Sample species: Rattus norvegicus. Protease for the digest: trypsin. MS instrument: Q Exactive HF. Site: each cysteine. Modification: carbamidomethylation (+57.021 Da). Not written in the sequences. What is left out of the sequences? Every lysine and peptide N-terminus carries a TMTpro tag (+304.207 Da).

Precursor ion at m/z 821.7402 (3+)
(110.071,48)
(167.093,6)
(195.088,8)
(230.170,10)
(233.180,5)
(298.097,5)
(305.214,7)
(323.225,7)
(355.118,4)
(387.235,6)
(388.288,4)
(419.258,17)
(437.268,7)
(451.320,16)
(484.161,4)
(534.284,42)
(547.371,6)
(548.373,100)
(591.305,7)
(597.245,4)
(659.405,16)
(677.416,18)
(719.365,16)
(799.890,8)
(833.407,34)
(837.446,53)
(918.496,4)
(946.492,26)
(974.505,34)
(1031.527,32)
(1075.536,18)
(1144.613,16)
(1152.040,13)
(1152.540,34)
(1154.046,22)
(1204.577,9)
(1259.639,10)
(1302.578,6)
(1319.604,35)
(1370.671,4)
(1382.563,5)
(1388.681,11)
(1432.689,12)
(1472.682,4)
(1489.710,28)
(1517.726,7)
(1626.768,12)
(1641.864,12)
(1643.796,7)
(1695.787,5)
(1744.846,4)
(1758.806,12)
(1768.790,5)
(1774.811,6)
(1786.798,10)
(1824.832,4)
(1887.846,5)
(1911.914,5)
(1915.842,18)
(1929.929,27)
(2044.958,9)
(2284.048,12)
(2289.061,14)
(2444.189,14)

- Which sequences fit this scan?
  * NN(deam)GQNLEEDLGHCEPK | 99%

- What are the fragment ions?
  y1+ = 451.320, y2+ = 548.373, y3+ = 677.416, y4+ = 837.446, y5+ = 974.505, y6+ = 1031.527, y7+ = 1144.613, y8+ = 1259.639, y9+ = 1388.681, y10+ = 1517.726, y12+ = 1744.846, y14+ = 1929.929, y15+ = 2044.958, b1+ = 419.258, b2+ = 534.284, b3+ = 591.305, b4+ = 719.365, b5+ = 833.407, b6+ = 946.492, b7+ = 1075.536, b8+ = 1204.577, b9+ = 1319.604, b10+ = 1432.689, b11+ = 1489.710, b12+ = 1626.768, b13+ = 1786.798, b14+ = 1915.842, y3-H2O+ = 659.405, y9-H2O+ = 1370.671, y14-H2O+ = 1911.914, b9-NH3+ = 1302.578, b11-NH3+ = 1472.682, b13-H2O+ = 1768.790, a6+ = 918.496, a13+ = 1758.806, a14+ = 1887.846, internal GH-CO = 167.093, internal GH = 195.088, internal HC = 298.097, internal GHC = 355.118, internal GHCE = 484.161, H immonium = 110.071, cleaved tag = 305.214

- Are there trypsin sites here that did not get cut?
  Missed sites: 0.

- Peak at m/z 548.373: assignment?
  At m/z 548.373: y2+, corresponding to the last 2 residues (PK), charge 1+.

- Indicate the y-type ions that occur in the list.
  y1, y2, y3, y4, y5, y6, y7, y8, y9, y10, y12, y14 and y15.